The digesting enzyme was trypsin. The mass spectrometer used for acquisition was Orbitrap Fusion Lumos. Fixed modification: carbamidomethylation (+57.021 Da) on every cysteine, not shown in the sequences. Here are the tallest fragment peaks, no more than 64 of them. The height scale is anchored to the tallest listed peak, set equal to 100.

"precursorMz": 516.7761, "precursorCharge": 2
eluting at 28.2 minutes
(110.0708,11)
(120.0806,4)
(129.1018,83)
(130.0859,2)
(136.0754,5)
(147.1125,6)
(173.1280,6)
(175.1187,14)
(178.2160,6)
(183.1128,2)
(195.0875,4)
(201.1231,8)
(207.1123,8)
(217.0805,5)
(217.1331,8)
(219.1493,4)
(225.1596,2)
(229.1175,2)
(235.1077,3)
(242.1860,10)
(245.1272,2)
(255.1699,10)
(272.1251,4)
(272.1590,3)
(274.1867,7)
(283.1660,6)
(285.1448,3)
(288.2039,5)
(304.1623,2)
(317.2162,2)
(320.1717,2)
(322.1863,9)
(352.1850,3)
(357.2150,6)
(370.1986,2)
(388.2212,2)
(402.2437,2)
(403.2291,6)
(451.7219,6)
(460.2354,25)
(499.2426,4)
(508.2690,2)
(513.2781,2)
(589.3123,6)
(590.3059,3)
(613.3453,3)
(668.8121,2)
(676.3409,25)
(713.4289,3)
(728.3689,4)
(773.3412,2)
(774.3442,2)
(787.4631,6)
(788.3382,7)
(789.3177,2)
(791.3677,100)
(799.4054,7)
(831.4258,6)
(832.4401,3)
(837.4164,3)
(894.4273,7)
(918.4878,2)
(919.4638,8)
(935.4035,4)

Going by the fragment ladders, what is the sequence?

The uncharged mass of the precursor at m/z 516.7761 (2+) is 1031.538 Da.

The y ladder begins at 19.018 (water plus a proton) and is read from the C-terminus:
y1 175.1187: +156.1009 = R
y2 304.1623: +129.0436 = E
y3 403.2291: +99.0668 = V
y4 589.3123: +186.0832 = W
y5 676.3409: +87.0286 = S
y6 791.3677: +115.0268 = D
y7 919.4638: +128.0961 = K
Gap from the last y ion to MH+: 113.08 = L/I

b ions, from the N-terminus, starting at a proton (1.007):
b2 242.1860: +241.1787 = a gap that may be K + L/I (this step gives no order)
b3 357.2150: +115.0290 = D

The spectrum is assigned to LKDSWVER, calculated mass 1031.540 Da. The ladders do not distinguish L from I.

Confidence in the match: confident, 99%
Peak labels: 175.12 = y1, 201.12 = internal-VE-CO, 225.16 = b2-NH3, 229.12 = internal-VE, 242.19 = b2, 304.16 = y2, 357.22 = b3, 403.23 = y3, 451.72 = y7-NH3(2+), 460.24 = y7(2+), 508.27 = precursor-NH3(2+), 589.31 = y4, 676.34 = y5, 774.34 = y6-NH3, 791.37 = y6, 919.46 = y7